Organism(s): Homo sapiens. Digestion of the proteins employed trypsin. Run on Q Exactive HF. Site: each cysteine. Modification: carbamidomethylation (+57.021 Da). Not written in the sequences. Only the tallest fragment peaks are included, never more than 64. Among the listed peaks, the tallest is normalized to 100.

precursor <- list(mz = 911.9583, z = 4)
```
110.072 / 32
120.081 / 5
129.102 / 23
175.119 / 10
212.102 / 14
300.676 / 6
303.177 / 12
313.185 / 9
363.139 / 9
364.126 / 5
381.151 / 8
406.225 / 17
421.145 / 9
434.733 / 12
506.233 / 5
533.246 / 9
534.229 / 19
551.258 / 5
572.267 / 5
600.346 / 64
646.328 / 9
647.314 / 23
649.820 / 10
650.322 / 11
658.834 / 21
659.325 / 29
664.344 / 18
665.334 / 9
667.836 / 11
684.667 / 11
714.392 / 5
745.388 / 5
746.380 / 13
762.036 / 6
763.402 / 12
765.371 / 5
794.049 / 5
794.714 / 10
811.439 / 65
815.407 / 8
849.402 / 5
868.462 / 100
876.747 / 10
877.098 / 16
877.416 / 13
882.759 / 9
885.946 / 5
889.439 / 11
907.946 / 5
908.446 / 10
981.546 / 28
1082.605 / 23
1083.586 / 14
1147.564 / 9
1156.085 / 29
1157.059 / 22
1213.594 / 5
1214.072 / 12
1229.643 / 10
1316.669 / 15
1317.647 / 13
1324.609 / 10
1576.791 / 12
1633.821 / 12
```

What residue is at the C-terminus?
Residue: arginine (R).

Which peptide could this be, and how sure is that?
1. QDHGLIVSGPSKDPDLASGHGPYSFTLGPNPTVQR (confidence 0.99)

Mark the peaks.
imm. H = 110.072, imm. F = 120.081, y1+ = 175.119, internal PN = 212.102, y5++ = 300.676, y2+ = 303.177, internal PSK = 313.185, b3-H2O+ = 363.139, b3-NH3+ = 364.126, b3+ = 381.151, y7++ = 406.225, b4-NH3+ = 421.145, y8++ = 434.733, b5-H2O+ = 533.246, b5-NH3+ = 534.229, b5+ = 551.258, y5+ = 600.346, b6-H2O+ = 646.328, b6-NH3+ = 647.314, b13-H2O++ = 658.834, b13-NH3++ = 659.325, b6+ = 664.344, b13++ = 667.836, y6+ = 714.392, b7-H2O+ = 745.388, b7-NH3+ = 746.380, b7+ = 763.402, b15-NH3++ = 765.371, y7+ = 811.439, y8+ = 868.462, y16++ = 885.946, b9-H2O+ = 889.439, y9+ = 981.546, y10+ = 1082.605, y22-NH3++ = 1147.564, y22++ = 1156.085, y23++ = 1213.594, y11+ = 1229.643, b13-H2O+ = 1316.669, b13-NH3+ = 1317.647, y14+ = 1576.791, y15+ = 1633.821

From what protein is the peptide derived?
Cadherin-16 (CDH16, O75309), residues 680 to 714.

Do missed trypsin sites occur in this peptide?
1, on the C-terminal side of K12.

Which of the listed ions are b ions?
b3, b5, b6, b7 and b13.